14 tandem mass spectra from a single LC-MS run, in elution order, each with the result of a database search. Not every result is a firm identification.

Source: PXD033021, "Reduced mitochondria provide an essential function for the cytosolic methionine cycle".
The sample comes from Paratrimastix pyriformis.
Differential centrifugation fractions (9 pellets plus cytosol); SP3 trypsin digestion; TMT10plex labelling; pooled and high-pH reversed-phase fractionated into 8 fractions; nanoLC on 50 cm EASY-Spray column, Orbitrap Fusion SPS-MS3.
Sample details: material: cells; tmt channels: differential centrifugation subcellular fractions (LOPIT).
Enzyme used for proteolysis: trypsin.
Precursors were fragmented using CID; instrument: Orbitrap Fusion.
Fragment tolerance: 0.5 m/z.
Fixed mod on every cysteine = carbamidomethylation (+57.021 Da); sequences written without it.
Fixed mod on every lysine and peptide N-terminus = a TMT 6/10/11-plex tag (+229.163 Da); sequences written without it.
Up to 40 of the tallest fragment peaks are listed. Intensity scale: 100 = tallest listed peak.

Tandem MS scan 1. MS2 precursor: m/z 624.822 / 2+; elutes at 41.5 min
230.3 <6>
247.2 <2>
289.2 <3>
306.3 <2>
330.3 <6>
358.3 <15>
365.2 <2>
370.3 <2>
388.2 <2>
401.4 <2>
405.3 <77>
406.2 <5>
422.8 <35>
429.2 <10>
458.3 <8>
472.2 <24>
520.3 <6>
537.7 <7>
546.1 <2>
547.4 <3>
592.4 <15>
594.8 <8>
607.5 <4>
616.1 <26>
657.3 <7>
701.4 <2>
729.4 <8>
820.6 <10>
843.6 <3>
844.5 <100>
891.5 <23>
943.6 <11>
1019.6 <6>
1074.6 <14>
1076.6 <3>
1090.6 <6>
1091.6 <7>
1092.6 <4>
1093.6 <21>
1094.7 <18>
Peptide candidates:
1. QAYHDVMR 99%
Chemical formula: C51[13C]4H86N15[15N]O15S; Calculated monoisotopic mass: 1247.6284 Da; Order not shown by the fragments: none
Marked peaks:
844.5 b5
405.3 y3
422.8 b5^2
616.1 parent-H2O^2
472.2 b6^2
891.5 y7
592.4 b3
358.3 b1
1074.6 b7
943.6 b6
429.2 b2
820.6 y6
729.4 b4
657.3 y5
330.3 a1
520.3 y4
406.2 y3 13C
289.2 y2-NH3
388.2 y3-NH3
365.2 b4^2
401.4 a2
306.3 y2
701.4 a4

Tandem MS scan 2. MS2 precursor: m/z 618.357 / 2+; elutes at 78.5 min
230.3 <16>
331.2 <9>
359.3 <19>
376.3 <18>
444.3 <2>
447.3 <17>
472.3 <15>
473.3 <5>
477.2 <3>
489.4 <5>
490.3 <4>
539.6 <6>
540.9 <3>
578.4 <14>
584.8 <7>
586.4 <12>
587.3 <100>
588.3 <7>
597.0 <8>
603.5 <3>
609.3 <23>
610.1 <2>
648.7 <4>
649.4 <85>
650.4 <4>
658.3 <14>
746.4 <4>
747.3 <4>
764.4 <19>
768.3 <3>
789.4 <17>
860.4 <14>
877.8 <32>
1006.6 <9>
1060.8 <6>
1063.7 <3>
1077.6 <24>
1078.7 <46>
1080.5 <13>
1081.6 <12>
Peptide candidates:
1. ELDAMAK 99%
Chemical formula: C48[13C]8H96N10[15N]2O16S; Calculated monoisotopic mass: 1234.6997 Da; Order not shown by the fragments: E1-L2
Marked peaks:
587.3 b3
649.4 y4
609.3 parent-H2O^2
764.4 y5
359.3 b1 or y1-NH3
376.3 y1
447.3 y2
789.4 b5
472.3 b2
860.4 b6
658.3 b4
578.4 y3
331.2 a1
588.3 b3 13C
473.3 b2 13C
650.4 y4 13C
746.4 y5-H2O
444.3 a2

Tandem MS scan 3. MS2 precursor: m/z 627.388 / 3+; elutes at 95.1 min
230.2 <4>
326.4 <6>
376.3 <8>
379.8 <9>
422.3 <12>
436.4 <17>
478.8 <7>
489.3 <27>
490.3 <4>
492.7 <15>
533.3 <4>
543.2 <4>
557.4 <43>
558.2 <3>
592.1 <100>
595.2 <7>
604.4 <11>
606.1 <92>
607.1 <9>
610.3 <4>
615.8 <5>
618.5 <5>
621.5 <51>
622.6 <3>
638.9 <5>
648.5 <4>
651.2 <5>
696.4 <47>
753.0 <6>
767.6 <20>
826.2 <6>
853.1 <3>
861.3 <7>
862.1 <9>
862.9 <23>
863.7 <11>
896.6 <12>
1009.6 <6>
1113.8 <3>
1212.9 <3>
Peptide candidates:
1. KGNLLEYDLK 99%
Chemical formula: C78[13C]12H149N16[15N]3O23; Calculated monoisotopic mass: 1879.1387 Da; Order not shown by the fragments: K1-N3
Marked peaks:
621.5 parent-H2O^3
696.4 b8^2
557.4 b6^2
489.3 y2
767.6 y4
436.4 b4^2
492.7 b5^2
896.6 y5
604.4 y3
379.8 b3^2
376.3 y1
753.0 b9^2
1009.6 y6
490.3 y2 13C
1113.8 b6

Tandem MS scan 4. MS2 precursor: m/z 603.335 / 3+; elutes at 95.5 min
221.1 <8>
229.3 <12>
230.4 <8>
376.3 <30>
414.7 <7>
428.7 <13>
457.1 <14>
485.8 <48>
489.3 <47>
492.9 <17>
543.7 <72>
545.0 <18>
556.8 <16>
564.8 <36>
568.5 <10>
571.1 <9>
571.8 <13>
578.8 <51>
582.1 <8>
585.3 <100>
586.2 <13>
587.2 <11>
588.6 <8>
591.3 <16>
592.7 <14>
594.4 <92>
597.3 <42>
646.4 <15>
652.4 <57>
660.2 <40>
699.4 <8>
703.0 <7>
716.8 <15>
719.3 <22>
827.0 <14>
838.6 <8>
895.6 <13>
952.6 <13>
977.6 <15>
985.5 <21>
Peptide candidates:
1. QFVDHGGWYIK 99%
Chemical formula: C81[13C]8H128N18[15N]2O20; Calculated monoisotopic mass: 1806.9823 Da; Order not shown by the fragments: Q1-D4
Marked peaks:
652.4 y3
578.8 b8^2
485.8 b7^2
489.3 y2
597.3 parent-H2O^3
660.2 b9^2
376.3 y1
719.3 b4
716.8 b10^2 or y10-H2O^2
457.1 b6^2
952.6 y6
428.7 b5^2
895.6 y5
838.6 y4

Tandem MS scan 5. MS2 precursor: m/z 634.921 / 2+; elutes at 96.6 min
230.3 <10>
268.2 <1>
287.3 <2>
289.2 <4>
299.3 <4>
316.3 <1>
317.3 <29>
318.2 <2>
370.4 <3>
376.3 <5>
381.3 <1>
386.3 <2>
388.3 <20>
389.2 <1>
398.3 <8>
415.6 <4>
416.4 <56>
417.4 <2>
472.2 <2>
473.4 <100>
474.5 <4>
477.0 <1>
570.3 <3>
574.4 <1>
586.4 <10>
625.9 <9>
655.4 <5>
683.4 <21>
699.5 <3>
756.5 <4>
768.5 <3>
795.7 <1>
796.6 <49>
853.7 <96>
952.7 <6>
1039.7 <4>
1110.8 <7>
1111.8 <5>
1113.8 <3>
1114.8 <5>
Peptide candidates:
1. SVPGLIPK 99%
Chemical formula: C54[13C]8H107N11[15N]2O14; Calculated monoisotopic mass: 1267.8270 Da; Order not shown by the fragments: none
Marked peaks:
473.4 y2
853.7 y6
416.4 b2
796.6 b6
317.3 b1
683.4 b5
388.3 a2
586.4 y3
625.9 parent-H2O^2
398.3 b2-H2O
952.7 y7
376.3 y1
655.4 a5
289.2 a1
474.5 y2 13C
756.5 y5
768.5 a6
570.3 b4
699.5 y4
417.4 b2 13C

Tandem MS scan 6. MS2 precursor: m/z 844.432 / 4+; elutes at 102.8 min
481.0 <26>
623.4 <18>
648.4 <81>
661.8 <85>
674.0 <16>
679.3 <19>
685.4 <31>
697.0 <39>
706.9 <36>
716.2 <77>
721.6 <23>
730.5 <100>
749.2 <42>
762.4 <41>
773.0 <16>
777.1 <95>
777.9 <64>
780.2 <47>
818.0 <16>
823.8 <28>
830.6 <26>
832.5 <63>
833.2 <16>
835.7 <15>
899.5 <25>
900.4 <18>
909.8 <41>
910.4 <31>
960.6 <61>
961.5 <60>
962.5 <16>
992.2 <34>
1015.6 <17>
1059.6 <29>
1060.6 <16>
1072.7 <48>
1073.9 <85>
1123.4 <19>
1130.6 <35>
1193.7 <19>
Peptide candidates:
1. FGPRPINATYLVTHADYVACHNPGYVGR 99%
Chemical formula: C150[13C]4H229N42[15N]O41S; Calculated monoisotopic mass: 3373.6981 Da; Order not shown by the fragments: F1-Y10, H14-D16, P23-R28
Marked peaks:
730.5 b11^2
661.8 b16^3
1073.9 b17^2
648.4 y6
716.2 b17^3
780.2 b12^2
749.2 b18^3
762.4 y7
697.0 y12^2
1130.6 y10
992.2 b16^2
1059.6 y9
830.6 b13^2
899.5 y8
1123.4 b18^2
900.4 y8 13C
773.0 b19^3
1060.6 y9 13C
674.0 b10^2

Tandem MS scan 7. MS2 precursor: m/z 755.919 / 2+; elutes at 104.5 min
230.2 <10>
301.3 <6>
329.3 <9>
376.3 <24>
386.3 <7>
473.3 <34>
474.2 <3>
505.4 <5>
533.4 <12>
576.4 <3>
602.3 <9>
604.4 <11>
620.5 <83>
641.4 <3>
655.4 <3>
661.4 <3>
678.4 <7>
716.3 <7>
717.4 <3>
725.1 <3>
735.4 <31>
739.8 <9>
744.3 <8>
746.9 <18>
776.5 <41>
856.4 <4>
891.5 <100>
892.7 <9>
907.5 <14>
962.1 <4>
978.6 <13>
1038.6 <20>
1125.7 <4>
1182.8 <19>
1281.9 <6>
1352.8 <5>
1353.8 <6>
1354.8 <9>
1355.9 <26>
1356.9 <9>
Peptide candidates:
1. VGFAGDDFPK 99%
Chemical formula: C65[13C]8H109N13[15N]2O19; Calculated monoisotopic mass: 1509.8233 Da; Order not shown by the fragments: none
Marked peaks:
891.5 b7
620.5 y3
776.5 b6
473.3 y2
735.4 y4
376.3 y1
1038.6 b8
1182.8 y9
746.9 parent-H2O^2
907.5 y6
978.6 y7
533.4 b3
604.4 b4
329.3 b1
386.3 b2
301.3 a1
505.4 a3
1125.7 y8
661.4 b5
576.4 a4
474.2 y2 13C

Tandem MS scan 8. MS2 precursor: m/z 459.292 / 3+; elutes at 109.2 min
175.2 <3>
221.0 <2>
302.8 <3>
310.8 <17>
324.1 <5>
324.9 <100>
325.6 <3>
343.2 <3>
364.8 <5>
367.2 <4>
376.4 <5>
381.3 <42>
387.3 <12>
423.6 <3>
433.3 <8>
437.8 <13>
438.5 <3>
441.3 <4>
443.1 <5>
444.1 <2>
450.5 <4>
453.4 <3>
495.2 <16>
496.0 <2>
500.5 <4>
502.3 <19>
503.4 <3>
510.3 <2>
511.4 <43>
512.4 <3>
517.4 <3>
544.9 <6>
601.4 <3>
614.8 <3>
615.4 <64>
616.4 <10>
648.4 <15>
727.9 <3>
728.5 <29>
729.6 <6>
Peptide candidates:
1. IPAHIIDVLR 99%
Chemical formula: C61[13C]4H111N16[15N]O15; Calculated monoisotopic mass: 1374.8550 Da; Order not shown by the fragments: P2-A3
Marked peaks:
324.9 b4^2
615.4 y5
511.4 b3
381.3 b5^2
728.5 y6
502.3 y4
495.2 b7^2
648.4 b4
437.8 b6^2
387.3 y3
616.4 y5 13C
433.3 y7^2
729.6 y6 13C
544.9 b8^2
364.8 y6^2
517.4 y9^2
512.4 b3 13C
601.4 b9^2
343.2 b1
175.2 y1
503.4 y4 13C

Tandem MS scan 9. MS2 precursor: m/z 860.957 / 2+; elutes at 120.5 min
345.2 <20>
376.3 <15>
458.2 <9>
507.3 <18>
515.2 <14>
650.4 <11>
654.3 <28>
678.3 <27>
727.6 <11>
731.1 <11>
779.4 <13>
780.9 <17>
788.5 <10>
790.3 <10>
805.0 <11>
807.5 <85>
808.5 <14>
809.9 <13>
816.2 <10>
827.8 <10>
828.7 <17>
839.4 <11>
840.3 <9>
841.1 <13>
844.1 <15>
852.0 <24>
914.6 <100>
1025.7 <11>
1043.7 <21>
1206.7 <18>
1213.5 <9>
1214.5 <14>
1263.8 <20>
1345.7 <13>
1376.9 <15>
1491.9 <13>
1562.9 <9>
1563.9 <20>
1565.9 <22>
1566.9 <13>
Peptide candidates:
1. DLGYEPYFMK 99%
Chemical formula: C76[13C]8H123N13[15N]2O21S; Calculated monoisotopic mass: 1719.8948 Da; Order not shown by the fragments: P6-Y7
Marked peaks:
914.6 y5
807.5 b5
654.3 y3
678.3 b4
852.0 parent-H2O^2
1043.7 y6
1263.8 y8
345.2 b1
1206.7 y7
507.3 y2
376.3 y1
1376.9 y9
515.2 b3
1214.5 b8
808.5 b5 13C
779.4 a5
1345.7 b9
650.4 a4
1025.7 y6-H2O
458.2 b2

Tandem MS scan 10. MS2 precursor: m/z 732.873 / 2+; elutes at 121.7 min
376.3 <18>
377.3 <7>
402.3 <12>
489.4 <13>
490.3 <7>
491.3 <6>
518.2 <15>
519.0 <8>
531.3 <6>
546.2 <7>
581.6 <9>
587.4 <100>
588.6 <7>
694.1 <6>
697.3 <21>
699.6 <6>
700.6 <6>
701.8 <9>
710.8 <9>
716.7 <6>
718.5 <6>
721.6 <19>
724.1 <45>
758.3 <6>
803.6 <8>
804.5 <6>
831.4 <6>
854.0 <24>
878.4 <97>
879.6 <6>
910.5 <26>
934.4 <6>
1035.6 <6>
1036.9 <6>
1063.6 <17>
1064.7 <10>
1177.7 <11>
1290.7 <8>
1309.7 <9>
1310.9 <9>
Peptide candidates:
1. GDEMTDWLIR 99%
Chemical formula: C61[13C]4H102N15[15N]O20S; Calculated monoisotopic mass: 1463.7282 Da; Order not shown by the fragments: G1-D2, T5-D6, W7-L8
Marked peaks:
587.4 y4
878.4 b6
724.1 parent-H2O^2
1063.6 y8
402.3 b2
1177.7 b8
1064.7 y8 13C
803.6 y6
1290.7 b9
588.6 y4 13C
934.4 y7
531.3 b3

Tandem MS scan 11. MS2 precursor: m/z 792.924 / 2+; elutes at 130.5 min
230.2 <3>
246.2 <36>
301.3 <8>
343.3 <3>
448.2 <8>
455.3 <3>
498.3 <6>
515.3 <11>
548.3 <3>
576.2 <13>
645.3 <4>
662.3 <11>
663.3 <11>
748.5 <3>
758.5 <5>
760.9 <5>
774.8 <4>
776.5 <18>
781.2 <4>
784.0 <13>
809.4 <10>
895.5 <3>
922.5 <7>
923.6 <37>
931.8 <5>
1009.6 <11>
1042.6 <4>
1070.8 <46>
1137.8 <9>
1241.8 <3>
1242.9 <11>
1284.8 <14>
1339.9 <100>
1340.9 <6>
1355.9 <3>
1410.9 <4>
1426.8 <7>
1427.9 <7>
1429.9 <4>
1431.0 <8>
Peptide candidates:
1. AFQSLFFPGDAR 99%
Chemical formula: C72[13C]4H110N17[15N]O19; Calculated monoisotopic mass: 1583.8299 Da; Order not shown by the fragments: P8-D10
Marked peaks:
1339.9 b10
1070.8 b7
923.6 b6
246.2 y2
776.5 b5
1284.8 y11
784.0 parent-H2O^2
576.2 b3
515.3 y5
1009.6 y9
662.3 y6
809.4 y7
1137.8 y10
448.2 b2
301.3 b1
922.5 y8
1340.9 b10 13C
498.3 y5-NH3
758.5 b5-H2O
1410.9 b11
1042.6 a7
343.3 y3-H2O
895.5 a6
548.3 a3
748.5 a5

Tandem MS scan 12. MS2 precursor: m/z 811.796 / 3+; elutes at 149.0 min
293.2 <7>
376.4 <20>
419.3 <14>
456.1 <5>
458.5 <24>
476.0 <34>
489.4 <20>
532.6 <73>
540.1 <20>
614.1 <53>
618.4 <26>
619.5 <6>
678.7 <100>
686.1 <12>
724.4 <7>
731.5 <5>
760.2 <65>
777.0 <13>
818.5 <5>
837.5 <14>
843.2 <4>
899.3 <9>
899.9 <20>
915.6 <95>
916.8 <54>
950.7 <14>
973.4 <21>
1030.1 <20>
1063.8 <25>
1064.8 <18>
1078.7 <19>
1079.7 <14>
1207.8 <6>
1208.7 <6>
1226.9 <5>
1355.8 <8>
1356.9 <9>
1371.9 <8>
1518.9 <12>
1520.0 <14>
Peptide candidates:
1. GPNPEILIYEYPSLELK 99%
Chemical formula: C109[13C]8H183N21[15N]2O32; Calculated monoisotopic mass: 2432.3609 Da; Order not shown by the fragments: G1-E5
Marked peaks:
678.7 b10^2
915.6 y6
532.6 b8^2
760.2 b11^2
916.8 y6 13C
614.1 b9^2
476.0 b7^2
618.4 y3
1063.8 b8
458.5 y6^2
973.4 b15^2
540.1 y7^2
489.4 y2
376.4 y1
1078.7 y7
1064.8 b8 13C
950.7 b7
1079.7 y7 13C
837.5 b6
419.3 b6^2
686.1 y9^2
1518.9 b11
1355.8 b10
724.4 b5
619.5 y3 13C
1207.8 y8
731.5 y4
818.5 y5
1226.9 b9
843.2 b13-H2O^2

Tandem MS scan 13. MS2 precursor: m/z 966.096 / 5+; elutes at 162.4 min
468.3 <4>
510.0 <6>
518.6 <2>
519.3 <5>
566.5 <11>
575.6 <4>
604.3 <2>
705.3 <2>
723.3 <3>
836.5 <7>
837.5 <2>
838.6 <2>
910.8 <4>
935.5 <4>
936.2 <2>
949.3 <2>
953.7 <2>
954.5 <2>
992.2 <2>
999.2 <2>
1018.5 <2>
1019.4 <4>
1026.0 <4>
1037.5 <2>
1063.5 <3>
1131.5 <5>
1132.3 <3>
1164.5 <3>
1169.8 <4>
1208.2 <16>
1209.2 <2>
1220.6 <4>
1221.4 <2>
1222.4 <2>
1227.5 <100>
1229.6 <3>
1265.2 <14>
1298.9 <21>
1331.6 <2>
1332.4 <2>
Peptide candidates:
1. NDYTLVTIGDDGFLTLMSADNETREDLKLPEGELADQIR 60%
Marked peaks:
1298.9 b22-H2O^2
566.5 b8-H2O^2
836.5 b5
935.5 b6
723.3 b4
705.3 b4-H2O
1018.5 b7-H2O
837.5 b5 13C

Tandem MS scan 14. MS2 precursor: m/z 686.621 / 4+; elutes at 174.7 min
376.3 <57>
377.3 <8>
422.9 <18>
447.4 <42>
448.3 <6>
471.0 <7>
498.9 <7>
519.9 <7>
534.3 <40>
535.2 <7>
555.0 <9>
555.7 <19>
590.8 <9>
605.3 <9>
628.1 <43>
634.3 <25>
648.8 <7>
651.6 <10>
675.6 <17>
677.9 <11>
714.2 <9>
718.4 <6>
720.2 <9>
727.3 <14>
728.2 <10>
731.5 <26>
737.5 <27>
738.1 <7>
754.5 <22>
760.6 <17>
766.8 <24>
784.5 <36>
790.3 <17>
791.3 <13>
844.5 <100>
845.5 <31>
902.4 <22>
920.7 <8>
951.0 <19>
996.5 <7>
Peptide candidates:
1. DSIADLPPMSDLQNLLADASAK 90%
Chemical formula: C113[13C]8H201N27[15N]2O40S; Calculated monoisotopic mass: 2742.4515 Da; Order not shown by the fragments: D1-D5, M9-L15, L16-A19
Marked peaks:
844.5 b6
376.3 y1
447.4 y2
534.3 y3
845.5 b6 13C
731.5 b5
902.4 y15^2
951.0 y16^2
377.3 y1 13C
920.7 b15^2
519.9 b8^2
535.2 y3 13C
448.3 y2 13C